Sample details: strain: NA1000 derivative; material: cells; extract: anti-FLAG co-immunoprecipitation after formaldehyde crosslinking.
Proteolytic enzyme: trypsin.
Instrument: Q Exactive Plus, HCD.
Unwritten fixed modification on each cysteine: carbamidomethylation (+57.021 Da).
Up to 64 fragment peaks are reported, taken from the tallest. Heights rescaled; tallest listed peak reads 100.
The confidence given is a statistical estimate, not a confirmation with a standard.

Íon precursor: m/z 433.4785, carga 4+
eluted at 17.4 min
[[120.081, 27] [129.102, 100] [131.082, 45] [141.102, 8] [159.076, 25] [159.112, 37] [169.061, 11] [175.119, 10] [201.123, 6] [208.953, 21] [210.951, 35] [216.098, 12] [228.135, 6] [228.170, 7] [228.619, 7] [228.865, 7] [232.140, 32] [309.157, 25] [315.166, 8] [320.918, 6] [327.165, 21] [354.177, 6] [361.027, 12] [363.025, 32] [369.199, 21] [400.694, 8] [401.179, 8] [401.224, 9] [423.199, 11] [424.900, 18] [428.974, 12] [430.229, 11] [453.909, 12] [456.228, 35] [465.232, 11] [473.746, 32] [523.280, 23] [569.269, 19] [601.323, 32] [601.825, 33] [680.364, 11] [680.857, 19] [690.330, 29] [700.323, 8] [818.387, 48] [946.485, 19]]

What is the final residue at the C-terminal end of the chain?
Arginine, i.e. R.

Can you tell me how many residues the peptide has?
Length: 17 residues.

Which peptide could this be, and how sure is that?
QGSVSAGVVKQSFSHGR
Probability: 99%
Runners-up: n/a

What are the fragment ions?
y7 818.387 | internal SA-CO 131.082 | y4 456.228 | y11++ M+1 601.825 | y8++ 473.746 | y11++ 601.323 | y2 232.140 | y6 690.330 | immonium F 120.081 | internal SA 159.076 | y9++ 523.280 | y3 369.199 | y8 946.485 | b7-H2O 569.269 | y12+++ 424.900 | y13+++ 453.909 | internal QS 216.098 | parent-H2O++++ 428.974 | b2-NH3 169.061 | y8-NH3++ 465.232 | y13++ 680.364 | y1 175.119 | y11+++ 401.224 | y7-H2O++ 400.694 | internal VSAG 315.166 | y4++ 228.619 | internal VK 228.170 | b4-H2O 354.177 | internal AGV 228.135

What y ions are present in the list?
y1, y2, y3, y4, y6, y7, y8, y9, y11, y12 and y13.

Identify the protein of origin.
Translation initiation factor IF-2 (infB, Q9AC25), residues 22 to 38.